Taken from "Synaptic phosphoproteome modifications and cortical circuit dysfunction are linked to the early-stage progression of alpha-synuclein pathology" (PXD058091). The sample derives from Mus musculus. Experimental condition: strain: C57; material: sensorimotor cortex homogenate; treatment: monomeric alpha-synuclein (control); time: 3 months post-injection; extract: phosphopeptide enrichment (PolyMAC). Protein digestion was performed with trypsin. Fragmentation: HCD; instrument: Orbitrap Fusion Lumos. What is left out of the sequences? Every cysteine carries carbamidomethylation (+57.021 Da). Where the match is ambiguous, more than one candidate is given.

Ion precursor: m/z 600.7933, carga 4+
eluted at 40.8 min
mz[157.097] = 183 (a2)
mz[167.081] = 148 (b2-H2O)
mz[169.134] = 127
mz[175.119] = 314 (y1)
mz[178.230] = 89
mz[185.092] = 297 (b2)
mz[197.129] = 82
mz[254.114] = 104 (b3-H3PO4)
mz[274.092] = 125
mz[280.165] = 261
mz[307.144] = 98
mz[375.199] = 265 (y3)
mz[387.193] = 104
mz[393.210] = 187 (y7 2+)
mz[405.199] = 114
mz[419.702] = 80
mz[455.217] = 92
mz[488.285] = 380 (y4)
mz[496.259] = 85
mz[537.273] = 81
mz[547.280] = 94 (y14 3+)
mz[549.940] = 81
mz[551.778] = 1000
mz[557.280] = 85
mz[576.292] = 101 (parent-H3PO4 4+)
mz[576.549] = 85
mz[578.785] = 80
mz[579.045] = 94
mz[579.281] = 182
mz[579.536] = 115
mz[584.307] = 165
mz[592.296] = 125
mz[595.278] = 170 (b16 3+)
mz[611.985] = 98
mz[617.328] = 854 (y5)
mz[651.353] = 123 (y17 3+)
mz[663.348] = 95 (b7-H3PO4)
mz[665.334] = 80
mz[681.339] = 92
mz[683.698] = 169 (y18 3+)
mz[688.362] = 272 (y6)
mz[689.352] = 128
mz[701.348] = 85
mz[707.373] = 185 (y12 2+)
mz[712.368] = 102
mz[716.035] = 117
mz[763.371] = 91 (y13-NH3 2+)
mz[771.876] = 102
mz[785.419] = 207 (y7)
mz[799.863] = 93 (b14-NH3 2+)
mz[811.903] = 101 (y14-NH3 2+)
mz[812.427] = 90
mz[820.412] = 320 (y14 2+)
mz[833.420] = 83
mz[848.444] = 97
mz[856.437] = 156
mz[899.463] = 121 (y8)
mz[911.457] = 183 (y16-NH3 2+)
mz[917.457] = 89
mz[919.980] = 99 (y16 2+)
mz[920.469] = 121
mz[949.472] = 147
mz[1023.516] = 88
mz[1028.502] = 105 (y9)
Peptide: SPS(+79.97)PLQAPEKEKENPAELAER
Estimated confidence: 60%
Not ruled out: S(+79.97)PSPLQAPEKEKENPAELAER (prob. 35%)
Localization is not certain.
From protein: Protein EFR3 homolog B (Efr3b, Q6ZQ18); Residues: 214-234